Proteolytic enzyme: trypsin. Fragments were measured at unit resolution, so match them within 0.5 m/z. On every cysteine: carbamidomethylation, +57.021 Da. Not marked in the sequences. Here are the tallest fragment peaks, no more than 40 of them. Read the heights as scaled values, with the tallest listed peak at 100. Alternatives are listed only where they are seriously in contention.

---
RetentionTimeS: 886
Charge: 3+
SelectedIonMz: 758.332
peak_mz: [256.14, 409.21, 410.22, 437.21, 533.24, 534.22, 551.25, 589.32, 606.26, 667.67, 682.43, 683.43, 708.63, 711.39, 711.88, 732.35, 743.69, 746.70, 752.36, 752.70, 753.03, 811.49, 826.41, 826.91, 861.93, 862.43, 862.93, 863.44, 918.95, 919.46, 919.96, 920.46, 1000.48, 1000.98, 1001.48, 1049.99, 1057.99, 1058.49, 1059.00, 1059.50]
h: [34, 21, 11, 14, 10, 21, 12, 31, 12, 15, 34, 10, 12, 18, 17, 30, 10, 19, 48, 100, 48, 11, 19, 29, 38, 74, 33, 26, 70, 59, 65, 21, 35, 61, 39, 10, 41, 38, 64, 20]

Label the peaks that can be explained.
y5 682.43 | y9(2+) 589.32 | y11(2+) 711.39 | y13(2+) 826.41 | y14(2+) 861.93 | y16(3+) 667.67 | y17(2+) 1057.99 | b4 437.21 | b5 551.25 | b13(2+) 732.35 | b3-H2O 256.14 | b5-H2O 533.24 | b5-NH3 534.22 | a4 409.21 | precursor-H2O(3+) 752.70 | y5 iso1 683.43

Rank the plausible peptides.
* GTDYNADDLMHDDQPFYKK [99%]

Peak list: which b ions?
b4, b5 and b13.